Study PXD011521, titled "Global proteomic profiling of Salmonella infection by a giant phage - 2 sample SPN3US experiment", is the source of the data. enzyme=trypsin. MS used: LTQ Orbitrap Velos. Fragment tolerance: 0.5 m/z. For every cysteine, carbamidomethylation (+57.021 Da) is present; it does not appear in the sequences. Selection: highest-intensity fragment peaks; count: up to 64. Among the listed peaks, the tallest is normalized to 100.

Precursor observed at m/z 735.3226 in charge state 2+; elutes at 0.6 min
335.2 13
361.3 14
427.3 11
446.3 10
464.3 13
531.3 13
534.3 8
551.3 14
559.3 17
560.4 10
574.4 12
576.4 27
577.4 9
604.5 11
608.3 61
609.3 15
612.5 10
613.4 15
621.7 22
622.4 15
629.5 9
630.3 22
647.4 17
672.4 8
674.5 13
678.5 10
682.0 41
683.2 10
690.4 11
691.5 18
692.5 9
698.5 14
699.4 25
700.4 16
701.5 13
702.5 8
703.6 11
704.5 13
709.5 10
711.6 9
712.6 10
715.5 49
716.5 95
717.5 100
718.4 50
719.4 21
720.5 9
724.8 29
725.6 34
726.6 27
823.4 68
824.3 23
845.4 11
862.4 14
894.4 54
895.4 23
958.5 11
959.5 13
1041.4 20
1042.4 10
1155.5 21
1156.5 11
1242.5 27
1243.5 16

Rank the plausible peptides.
* NLSNFASQGSECR 99%

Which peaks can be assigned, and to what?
{"335.2": "y2", "464.3": "y3", "551.3": "y4", "559.3": "b5-NH3", "576.4": "b5", "577.4": "b5 M+1", "608.3": "y5", "609.3": "y5 M+1", "630.3": "b6-NH3", "647.4": "b6", "678.5": "y12++", "823.4": "y7", "824.3": "y7 M+1", "845.4": "b8-NH3", "862.4": "b8", "894.4": "y8", "895.4": "y8 M+1", "1041.4": "y9", "1042.4": "y9 M+1", "1155.5": "y10", "1156.5": "y10 M+1", "1242.5": "y11", "1243.5": "y11 M+1"}

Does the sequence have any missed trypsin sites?
No, none.

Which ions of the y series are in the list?
y2, y3, y4, y5, y7, y8, y9, y10, y11 and y12.

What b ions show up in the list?
b5, b6 and b8.

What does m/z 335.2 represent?
m/z 335.2 is assigned as y2, that is, the last 2 residues (CR), charge 1+.